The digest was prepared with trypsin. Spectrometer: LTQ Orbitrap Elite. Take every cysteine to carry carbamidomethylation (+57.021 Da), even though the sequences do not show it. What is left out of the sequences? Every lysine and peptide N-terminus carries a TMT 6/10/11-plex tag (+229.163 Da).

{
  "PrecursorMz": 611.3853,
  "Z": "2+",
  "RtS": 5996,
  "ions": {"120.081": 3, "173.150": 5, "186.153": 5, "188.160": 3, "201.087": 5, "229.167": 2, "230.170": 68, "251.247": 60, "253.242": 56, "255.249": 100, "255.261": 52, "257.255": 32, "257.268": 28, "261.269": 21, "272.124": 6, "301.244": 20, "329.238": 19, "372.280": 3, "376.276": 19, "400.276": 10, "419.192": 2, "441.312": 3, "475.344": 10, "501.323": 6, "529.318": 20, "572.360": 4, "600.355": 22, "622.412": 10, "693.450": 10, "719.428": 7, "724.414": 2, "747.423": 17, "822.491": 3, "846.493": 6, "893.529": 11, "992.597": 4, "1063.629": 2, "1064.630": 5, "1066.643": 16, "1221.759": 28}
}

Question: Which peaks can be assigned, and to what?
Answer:
376.28: y1
475.34: y2
622.41: y3
693.45: y4
822.49: y5
893.53: y6
329.24: b1
400.28: b2
529.32: b3
600.36: b4
747.42: b5
846.49: b6
301.24: a1
372.28: a2
501.32: a3
572.36: a4
719.43: a5
1221.76: precursor
272.12: internal AEA
419.19: internal AEAF
120.08: F immonium
230.17: intact tag

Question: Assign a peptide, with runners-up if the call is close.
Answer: VAEAFVK - 99%